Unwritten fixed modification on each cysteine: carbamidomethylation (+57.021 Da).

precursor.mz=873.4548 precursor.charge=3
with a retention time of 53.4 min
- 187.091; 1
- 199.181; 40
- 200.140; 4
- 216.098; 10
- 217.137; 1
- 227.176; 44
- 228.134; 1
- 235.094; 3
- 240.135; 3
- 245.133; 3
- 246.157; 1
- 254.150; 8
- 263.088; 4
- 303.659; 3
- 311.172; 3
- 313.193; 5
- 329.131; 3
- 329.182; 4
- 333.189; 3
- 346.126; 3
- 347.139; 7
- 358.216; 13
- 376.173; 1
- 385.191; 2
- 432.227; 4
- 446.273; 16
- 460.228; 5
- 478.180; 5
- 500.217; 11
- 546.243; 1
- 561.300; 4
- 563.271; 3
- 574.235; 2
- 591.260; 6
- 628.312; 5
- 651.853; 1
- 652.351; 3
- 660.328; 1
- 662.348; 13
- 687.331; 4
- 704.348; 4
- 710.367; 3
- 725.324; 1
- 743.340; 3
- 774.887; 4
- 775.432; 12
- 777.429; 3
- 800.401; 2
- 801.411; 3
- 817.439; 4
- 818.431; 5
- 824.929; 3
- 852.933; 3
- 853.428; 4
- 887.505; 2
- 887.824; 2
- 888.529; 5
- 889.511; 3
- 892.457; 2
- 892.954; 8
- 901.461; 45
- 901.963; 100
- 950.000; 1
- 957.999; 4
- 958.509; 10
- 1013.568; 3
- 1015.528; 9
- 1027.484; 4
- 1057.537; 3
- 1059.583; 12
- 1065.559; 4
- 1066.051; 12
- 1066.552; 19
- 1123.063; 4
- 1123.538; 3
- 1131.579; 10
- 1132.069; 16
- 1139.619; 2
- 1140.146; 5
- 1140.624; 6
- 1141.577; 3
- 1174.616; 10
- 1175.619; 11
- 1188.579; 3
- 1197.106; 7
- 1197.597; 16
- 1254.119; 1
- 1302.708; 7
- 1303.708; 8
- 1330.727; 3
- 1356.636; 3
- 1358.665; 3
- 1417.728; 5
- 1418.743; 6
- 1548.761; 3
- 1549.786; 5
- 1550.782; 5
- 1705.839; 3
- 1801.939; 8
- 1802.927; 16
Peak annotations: 199.18 a2, 227.18 b2, 246.16 y2, 254.15 int PGV, 311.17 int TNI-H2O, 329.13 int MTN-H2O, 329.18 int TNI, 333.19 y3, 347.14 int MTN, 358.22 b3, 376.17 int LMM, 385.19 int PGVM, 446.27 y4, 478.18 int MMTN, 500.22 int PGVMD, 561.30 y5, 628.31 int PGVMDK, 651.85 y12 2+, 662.35 y6, 687.33 b6-NH3, 704.35 b6, 774.89 y14 2+, 775.43 y7, 800.40 b7-NH3, 817.44 b7, 852.93 y16 2+, 853.43 y16 2+ isotope, 888.53 y8, 892.46 y17-H2O 2+, 892.95 y17-NH3 2+, 901.46 y17 2+, 958.00 y18 2+, 1059.58 y10, 1065.56 y20 2+, 1174.62 y11, 1175.62 y11 isotope, 1302.71 y12, 1303.71 y12 isotope, 1417.73 y13, 1418.74 y13 isotope, 1548.76 y14, 1801.94 y17
Candidates:
1) LLMMTNIPGVMDKDGNLLTDLSAR (0.99)
Molecular formula: C111H192N30O36S3
Calculated mass: 2617.3278 Da
Error: +5.6 ppm
Share of listed intensity explained: 49%
Backbone bonds with an ion: 18 of 23
Precursor neutral mass: 2617.343 Da
Residues whose order the peaks leave open: T5-N6, G9-V10, G15-N16, A23-R24

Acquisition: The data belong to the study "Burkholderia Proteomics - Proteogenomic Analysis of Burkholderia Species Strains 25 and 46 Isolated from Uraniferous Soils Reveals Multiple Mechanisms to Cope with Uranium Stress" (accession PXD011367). The biological source of the sample is Burkholderia sp. H5.7(2011). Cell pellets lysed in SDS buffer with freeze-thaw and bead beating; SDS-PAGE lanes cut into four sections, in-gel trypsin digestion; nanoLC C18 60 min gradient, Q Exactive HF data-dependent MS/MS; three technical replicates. Conditions of this sample: strain: SRS-46; genome: SAMN08567954; material: cells; treatment: untreated (no uranium); dose: 0 µM uranium; time: 1 day; medium: 4 M medium with 0.04% yeast extract. Protein cleavage by trypsin.